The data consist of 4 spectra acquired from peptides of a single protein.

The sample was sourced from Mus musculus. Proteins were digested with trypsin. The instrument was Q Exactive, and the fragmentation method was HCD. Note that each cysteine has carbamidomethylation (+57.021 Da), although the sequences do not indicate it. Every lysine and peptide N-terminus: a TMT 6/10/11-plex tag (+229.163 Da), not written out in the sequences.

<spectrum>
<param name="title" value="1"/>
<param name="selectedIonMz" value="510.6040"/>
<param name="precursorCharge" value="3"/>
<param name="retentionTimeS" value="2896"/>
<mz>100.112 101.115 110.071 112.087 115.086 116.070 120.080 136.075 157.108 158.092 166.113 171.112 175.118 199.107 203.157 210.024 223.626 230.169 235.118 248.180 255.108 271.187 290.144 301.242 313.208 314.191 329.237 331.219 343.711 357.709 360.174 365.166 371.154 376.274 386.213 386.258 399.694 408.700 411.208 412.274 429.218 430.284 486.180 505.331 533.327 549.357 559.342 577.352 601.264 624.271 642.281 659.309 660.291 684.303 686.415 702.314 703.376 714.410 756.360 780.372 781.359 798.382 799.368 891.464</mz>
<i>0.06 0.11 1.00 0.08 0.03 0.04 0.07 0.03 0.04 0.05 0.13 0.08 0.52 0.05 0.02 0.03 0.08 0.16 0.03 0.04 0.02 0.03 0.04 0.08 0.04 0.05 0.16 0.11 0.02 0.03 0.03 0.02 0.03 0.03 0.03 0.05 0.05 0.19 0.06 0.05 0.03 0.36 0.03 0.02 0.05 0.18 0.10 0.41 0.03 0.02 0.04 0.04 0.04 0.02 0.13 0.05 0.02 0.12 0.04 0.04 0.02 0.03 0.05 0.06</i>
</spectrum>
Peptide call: VTFHPTGDDRR
Confidence: 0.99
Fragment matches: 110.07 [imm. H], 112.09 [imm. R-NH3], 120.08 [imm. F], 157.11 [y1-H2O], 158.09 [y1-NH3], 166.11 [y2++], 171.11 [internal-PT-CO], 175.12 [y1], 199.11 [internal-PT], 223.63 [y3++], 230.17 [cleaved tag], 235.12 [internal-HP], 301.24 [a1], 313.21 [y2-H2O], 314.19 [y2-NH3], 329.24 [b1], 331.22 [y2], 357.71 [b4++], 360.17 [y6++], 371.15 [internal-PTGD], 399.69 [y7-H2O++], 408.70 [y7++], 412.27 [b2-H2O], 429.22 [y3-NH3], 430.28 [b2], 486.18 [internal-PTGDD], 549.36 [a3], 559.34 [b3-H2O], 577.35 [b3], 601.26 [y5-NH3], 642.28 [internal-PTGDDR], 686.42 [a4], 702.31 [y6-NH3], 714.41 [b4], 798.38 [y7-H2O], 799.37 [y7-NH3]

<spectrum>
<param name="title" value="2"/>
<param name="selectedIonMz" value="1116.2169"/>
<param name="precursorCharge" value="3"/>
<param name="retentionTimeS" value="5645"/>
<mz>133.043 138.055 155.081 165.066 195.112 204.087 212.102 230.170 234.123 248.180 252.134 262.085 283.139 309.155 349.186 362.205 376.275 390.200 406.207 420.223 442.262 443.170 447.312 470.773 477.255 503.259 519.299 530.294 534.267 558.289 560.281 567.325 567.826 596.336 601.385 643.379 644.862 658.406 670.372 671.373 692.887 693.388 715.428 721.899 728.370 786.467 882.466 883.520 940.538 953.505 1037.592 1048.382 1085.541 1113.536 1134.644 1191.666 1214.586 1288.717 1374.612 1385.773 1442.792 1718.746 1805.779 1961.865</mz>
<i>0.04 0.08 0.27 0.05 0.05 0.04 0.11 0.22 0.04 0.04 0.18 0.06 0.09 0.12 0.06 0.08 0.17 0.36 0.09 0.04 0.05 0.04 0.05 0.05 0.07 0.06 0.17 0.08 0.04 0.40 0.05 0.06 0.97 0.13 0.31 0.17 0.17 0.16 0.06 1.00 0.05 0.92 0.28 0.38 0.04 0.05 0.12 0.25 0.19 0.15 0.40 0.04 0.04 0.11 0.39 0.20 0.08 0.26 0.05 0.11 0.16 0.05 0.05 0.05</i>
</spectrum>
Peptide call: CPALPNACTCTQDSVGPPGPPGPAGGPGAK
Confidence: 0.99
Fragment matches: 133.04 [imm. C(cam)], 155.08 [internal-GP], 195.11 [internal-PP], 212.10 [internal-PN], 230.17 [cleaved tag], 252.13 [internal-GPP], 262.09 [internal-CT], 283.14 [internal-PNA], 309.16 [internal-GPPG], 349.19 [internal-PPGP], 362.21 [a1], 376.28 [y1], 390.20 [b1], 406.21 [internal-PGPPG], 420.22 [internal-PPGPA], 442.26 [y8++], 443.17 [internal-PNAC], 447.31 [y2], 470.77 [y9++], 503.26 [internal-PPGPPG], 519.30 [y10++], 530.29 [a3], 558.29 [b3], 567.83 [y11++], 596.34 [y12++], 601.39 [y4], 643.38 [a4], 644.86 [y13++], 658.41 [y5], 671.37 [b4], 693.39 [y14++], 715.43 [y6], 721.90 [y15++], 786.47 [y7], 882.47 [b6], 883.52 [y8], 940.54 [y9], 953.51 [b7], 1037.59 [y10], 1085.54 [a8], 1113.54 [b8], 1134.64 [y11], 1191.67 [y12], 1214.59 [b9], 1288.72 [y13], 1374.61 [b10], 1385.77 [y14], 1442.79 [y15], 1718.75 [b13], 1805.78 [b14], 1961.87 [b16]

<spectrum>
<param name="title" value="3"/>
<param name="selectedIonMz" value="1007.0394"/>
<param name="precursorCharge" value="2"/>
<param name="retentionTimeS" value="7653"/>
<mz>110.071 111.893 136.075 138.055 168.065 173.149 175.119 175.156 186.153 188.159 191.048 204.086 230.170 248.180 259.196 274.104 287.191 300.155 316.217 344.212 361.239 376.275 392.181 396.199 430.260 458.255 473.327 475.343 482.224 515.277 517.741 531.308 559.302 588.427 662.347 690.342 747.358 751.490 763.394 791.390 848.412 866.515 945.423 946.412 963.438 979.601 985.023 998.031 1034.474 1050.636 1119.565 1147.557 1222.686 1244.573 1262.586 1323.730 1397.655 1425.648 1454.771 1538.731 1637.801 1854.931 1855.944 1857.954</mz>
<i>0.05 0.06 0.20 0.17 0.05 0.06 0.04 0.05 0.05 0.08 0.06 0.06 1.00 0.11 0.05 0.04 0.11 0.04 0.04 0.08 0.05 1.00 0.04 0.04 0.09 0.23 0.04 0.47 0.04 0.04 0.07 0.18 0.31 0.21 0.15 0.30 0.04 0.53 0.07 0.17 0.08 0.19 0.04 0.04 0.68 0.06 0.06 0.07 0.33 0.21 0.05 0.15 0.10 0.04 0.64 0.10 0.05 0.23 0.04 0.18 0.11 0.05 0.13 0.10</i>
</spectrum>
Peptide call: GGNTMTGDAIDYLVK
Confidence: 0.99
Fragment matches: 136.08 [imm. Y], 230.17 [cleaved tag], 259.20 [a1], 274.10 [internal-TGD], 287.19 [b1], 300.16 [internal-DAI], 316.22 [a2], 344.21 [b2], 376.28 [y1], 392.18 [internal-IDY], 430.26 [a3], 458.26 [b3], 475.34 [y2], 531.31 [a4], 559.30 [b4], 588.43 [y3], 662.35 [a5], 690.34 [b5], 751.49 [y4], 763.39 [a6], 791.39 [b6], 848.41 [b7], 866.52 [y5], 945.42 [b8-H2O], 946.41 [b8-NH3], 963.44 [b8], 979.60 [y6], 998.03 [p-H2O++], 1034.47 [b9], 1050.64 [y7], 1119.57 [a10], 1147.56 [b10], 1222.69 [y9], 1244.57 [b11-H2O], 1262.59 [b11], 1323.73 [y10], 1397.66 [a12], 1425.65 [b12], 1454.77 [y11], 1538.73 [b13], 1637.80 [b14]

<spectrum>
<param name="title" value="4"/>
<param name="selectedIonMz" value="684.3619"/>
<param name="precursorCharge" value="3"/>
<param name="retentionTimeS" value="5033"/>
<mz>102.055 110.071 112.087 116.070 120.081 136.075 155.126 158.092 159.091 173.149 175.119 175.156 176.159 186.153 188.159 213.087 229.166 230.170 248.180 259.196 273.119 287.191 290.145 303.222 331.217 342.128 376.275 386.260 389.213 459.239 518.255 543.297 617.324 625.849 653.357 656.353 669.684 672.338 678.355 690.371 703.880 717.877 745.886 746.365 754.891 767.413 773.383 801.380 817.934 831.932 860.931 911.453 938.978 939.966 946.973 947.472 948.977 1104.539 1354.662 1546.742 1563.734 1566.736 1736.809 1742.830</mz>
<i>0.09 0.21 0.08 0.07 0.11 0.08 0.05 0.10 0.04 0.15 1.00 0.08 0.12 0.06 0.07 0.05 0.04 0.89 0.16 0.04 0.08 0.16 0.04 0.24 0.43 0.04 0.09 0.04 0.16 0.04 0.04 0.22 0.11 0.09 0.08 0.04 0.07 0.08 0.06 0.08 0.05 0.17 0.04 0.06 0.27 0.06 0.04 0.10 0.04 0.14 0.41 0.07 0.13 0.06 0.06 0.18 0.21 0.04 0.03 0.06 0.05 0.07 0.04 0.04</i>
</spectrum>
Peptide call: TPDEEFKEVEVDR
Confidence: 0.99
Fragment matches: 102.06 [imm. E], 112.09 [imm. R-NH3], 120.08 [imm. F], 158.09 [y1-NH3], 175.12 [y1], 213.09 [internal-PD], 230.17 [cleaved tag], 273.12 [y2-NH3], 290.15 [y2], 303.22 [a1], 331.22 [b1], 342.13 [internal-PDE], 389.21 [y3], 518.26 [y4], 543.30 [b3], 617.32 [y5], 625.85 [y8++], 653.36 [b7++], 672.34 [b4], 678.36 [p-H2O+++], 690.37 [y9++], 717.88 [b8++], 745.89 [y10-H2O++], 746.37 [y6], 754.89 [y10++], 767.41 [b9++], 773.38 [a5], 801.38 [b5], 831.93 [b10++], 860.93 [y12++], 938.98 [b12++]

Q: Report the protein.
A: Collagen alpha-1(XII) chain (Col12a1, Q60847).